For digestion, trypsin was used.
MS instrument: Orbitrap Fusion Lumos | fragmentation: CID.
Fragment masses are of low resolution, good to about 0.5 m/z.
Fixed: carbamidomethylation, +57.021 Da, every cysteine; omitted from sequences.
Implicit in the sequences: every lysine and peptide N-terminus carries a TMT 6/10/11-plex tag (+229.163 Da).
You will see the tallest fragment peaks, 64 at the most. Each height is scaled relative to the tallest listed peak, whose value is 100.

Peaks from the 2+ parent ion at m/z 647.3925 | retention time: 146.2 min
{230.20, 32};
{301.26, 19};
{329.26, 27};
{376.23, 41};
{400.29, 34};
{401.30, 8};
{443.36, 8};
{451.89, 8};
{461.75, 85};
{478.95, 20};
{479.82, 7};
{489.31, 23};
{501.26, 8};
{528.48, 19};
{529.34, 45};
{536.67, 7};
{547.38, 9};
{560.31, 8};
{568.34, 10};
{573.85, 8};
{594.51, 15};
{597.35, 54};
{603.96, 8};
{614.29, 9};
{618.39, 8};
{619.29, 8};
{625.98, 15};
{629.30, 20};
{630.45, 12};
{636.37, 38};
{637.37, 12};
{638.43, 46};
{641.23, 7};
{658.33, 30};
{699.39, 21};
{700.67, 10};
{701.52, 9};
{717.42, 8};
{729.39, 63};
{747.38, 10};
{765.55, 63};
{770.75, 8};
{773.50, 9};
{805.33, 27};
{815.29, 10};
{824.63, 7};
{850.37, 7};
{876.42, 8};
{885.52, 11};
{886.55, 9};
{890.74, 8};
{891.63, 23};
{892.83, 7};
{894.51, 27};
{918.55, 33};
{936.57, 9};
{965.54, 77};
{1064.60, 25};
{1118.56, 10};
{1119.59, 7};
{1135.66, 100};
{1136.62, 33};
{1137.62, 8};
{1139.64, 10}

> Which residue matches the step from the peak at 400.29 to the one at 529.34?
The match is glutamate (E): gap 129.05, residue mass 129.04.

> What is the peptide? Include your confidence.
VAEEFLK, 0.99

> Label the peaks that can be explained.
a1 (301.26), b1 (329.26), y1 (376.23), b2 (400.29), b2 M+1 (401.30), y2 (489.31), a3 (501.26), b3 (529.34), y3-H2O (618.39), y3 (636.37), y3 M+1 (637.37), parent-H2O²⁺ (638.43), b4-NH3 (641.23), b4 (658.33), y4 (765.55), b5 (805.33), y5 (894.51), b6 (918.55), y6 (965.54)

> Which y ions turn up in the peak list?
y1, y2, y3, y4, y5 and y6.